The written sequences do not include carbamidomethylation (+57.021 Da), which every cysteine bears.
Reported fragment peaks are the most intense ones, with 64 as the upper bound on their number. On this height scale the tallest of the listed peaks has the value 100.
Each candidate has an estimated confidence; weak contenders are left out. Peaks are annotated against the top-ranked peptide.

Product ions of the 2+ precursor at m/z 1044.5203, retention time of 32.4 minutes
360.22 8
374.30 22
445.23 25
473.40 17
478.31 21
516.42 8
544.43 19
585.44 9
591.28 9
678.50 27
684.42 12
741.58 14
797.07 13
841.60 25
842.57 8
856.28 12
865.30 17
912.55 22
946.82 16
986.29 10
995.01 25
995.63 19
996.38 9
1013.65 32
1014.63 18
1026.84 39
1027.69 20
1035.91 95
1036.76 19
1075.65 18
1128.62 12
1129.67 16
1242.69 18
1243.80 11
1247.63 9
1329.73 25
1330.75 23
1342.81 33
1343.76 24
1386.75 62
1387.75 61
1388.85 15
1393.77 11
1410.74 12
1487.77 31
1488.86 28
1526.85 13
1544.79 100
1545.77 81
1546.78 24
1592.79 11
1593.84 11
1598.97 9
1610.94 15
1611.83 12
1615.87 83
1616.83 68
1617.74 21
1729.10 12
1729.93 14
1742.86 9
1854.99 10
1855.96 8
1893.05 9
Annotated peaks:
y4	478.31
y6 +SI	678.50
y7 +Y	841.60
y8 +A	912.55
y9 +T	1013.65
y10 +D	1128.62
y11 +N	1242.69
y12 +S	1329.73
y13 +G	1386.75
y14 +T	1487.77
y15 +G	1544.79
y16 +A	1615.87
y17²⁺ +I	865.30
y18²⁺ +Y	946.82
y19²⁺ +P	995.01
b3 +VPY	360.22
b4 +I	473.40
b5 +A	544.43
b11	1075.65
b13 +TA	1247.63
b14 +Y	1410.74
b16 +SI	1610.94
b18 +ML	1854.99
y9-H2O	995.63
y15-H2O	1526.85
b7-H2O	684.42
b8-H2O	741.58
b14-NH3	1393.77
b16-H2O	1592.79
a5	516.42
parent-H2O²⁺	1035.91
y7 M+1	842.57
y9 M+1	1014.63
y11 M+1	1243.80
y12 M+1	1330.75
y13 M+1	1387.75
y14 M+1	1488.86
y15 M+1	1545.77
b16 M+1	1611.83
y16 M+1	1616.83
b18 M+1	1855.96
Candidate: VPYIAGTGSNDTAYSIMLSK
Confidence: 99%
Modifications: none | Calculated mass: 2087.0245 Da | Error: +0.7 ppm | Share of listed intensity explained: 75% | Bond coverage: 16 of 19 | Stretches of unproven order: S15-I16, M17-L18, S19-K20

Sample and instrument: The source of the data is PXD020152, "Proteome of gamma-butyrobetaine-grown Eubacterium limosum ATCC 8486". In terms of species, the sample is from Eubacterium limosum. The sample: strain: ATCC 8486; genome: CP019962.1; material: cells; treatment: gamma-butyrobetaine as growth substrate; dose: 50 mM; medium: defined anaerobic low salt medium. Peptides were generated by digestion with trypsin. Instrument used: Orbitrap Fusion. Fragments were measured at unit resolution, so match them within 0.5 m/z.